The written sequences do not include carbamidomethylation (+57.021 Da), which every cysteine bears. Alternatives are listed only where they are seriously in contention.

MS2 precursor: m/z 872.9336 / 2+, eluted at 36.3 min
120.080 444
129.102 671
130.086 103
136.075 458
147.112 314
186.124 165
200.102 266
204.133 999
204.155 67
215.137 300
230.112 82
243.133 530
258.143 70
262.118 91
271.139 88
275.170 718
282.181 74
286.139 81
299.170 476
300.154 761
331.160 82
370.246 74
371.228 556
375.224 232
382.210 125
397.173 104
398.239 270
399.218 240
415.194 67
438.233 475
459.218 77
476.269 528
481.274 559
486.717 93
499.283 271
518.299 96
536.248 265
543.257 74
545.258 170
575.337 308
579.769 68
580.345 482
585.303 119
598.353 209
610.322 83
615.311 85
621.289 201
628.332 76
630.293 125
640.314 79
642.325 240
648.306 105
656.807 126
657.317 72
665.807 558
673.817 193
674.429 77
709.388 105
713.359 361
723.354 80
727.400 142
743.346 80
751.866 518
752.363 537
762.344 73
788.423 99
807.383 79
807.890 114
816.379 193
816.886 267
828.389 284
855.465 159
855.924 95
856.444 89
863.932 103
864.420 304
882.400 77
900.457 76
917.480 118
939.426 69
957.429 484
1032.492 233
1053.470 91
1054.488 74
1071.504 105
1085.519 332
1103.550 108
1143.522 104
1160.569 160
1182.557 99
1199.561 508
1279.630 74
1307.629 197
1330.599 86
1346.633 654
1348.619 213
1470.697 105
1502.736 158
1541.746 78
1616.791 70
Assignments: 147.112 y1, 204.133 y2, 275.170 y3, 438.233 y4, 585.303 y5, 642.325 y6, 713.359 y7, 828.389 y8, 957.429 y9, 1085.519 y10, 543.257 y10++, 1199.561 y11, 1346.633 y12, 673.817 y12++, 723.354 y13++, 1502.736 y14, 751.866 y14++, 816.379 y15++, 243.133 b2, 300.154 b3, 399.218 b4, 788.423 b7, 917.480 b8, 1032.492 b9, 1103.550 b10, 1160.569 b11, 1307.629 b12, 1470.697 b13, 1541.746 b14, 129.102 y1-H2O, 130.086 y1-NH3, 186.124 y2-H2O, 258.143 y3-NH3, 939.426 y9-H2O, 1182.557 y11-NH3, 743.346 y14-NH3++, 807.383 y15-H2O++, 807.890 y15-NH3++, 900.457 b8-NH3, 1143.522 b11-NH3, 215.137 a2, 371.228 a4, 1279.630 a12, 863.932 precursor-H2O++, 864.420 precursor-NH3++, 262.118 int FN, 286.139 int EGV, 120.080 immonium F, 136.075 immonium Y, 752.363 y14++ isotope, 816.886 y15++ isotope
Best candidate: LEGVFNKEDAGFYAGK
P(correct): 0.99
Calculated monoisotopic mass: 1743.8468 Da; Error: +3.3 ppm; From protein: Large ribosomal subunit protein eL33 (rpl-35A, P49180); Residues: 43-58; Protein's organism: Caenorhabditis elegans; Neutral mass: 1743.853 Da

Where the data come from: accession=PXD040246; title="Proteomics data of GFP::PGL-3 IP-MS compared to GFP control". This sample is of Caenorhabditis elegans origin. Sample conditions: material: embryos; treatment: heat stress (26 °C); extract: GFP-Trap immunoprecipitation. enzyme=trypsin. Instrument = Orbitrap Exploris 480; fragmentation = HCD.